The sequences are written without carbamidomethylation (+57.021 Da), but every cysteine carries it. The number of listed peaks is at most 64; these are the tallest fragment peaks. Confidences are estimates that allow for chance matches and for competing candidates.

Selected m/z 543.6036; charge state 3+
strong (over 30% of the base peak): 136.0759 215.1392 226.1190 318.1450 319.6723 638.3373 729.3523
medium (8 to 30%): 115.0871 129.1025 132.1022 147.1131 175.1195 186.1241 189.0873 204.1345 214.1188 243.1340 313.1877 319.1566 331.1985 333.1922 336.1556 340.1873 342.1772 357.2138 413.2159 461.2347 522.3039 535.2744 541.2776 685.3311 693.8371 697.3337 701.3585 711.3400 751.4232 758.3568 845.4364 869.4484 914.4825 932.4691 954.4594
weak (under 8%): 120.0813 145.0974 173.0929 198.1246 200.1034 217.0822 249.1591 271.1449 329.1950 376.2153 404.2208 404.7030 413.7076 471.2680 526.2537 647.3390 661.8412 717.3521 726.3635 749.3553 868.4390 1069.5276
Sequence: LEGM[+15.9949]IHSPTSVAADGK - 99%
Modified residues: oxidation on M4
Formula: C68H113N19O25S
Error: +0.9 ppm
Bond coverage: 9 of 15
From protein: Glutaredoxin 2 (Esi_0256_0009, D7FTR2)
Protein positions: 180-195
Precursor neutral mass: 1627.789 Da
Order taken from the database: G3-I5, P8-T9, S10-V11, A12-D14
Assignments:
- y(1), 147.1131
- y(2), 204.1345
- y(5), 461.2347
- y(7), 647.3390
- y(9), 845.4364
- y(10), 932.4691
- y(11), 1069.5276
- y(14)++, 693.8371
- y(15)++, 758.3568
- b(2), 243.1340
- b(6), 697.3337
- y(1)-H2O, 129.1025
- y(2)-H2O, 186.1241
- y(14)-CH4SO++, 661.8412
- y(14)-NH3++, 685.3311
- y(15)-CH4SO++, 726.3635
- y(15)-H2O++, 749.3553
- a(2), 215.1392

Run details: The sample comes from Ectocarpus siliculosus. Sample conditions: strain: Ec32; material: histones from isolated nuclei; extract: acid-extracted histones, SDS-PAGE gel band, protease digest. Proteins were proteolysed with trypsin. The spectra come from Q Exactive HF-X, and fragmentation was by HCD.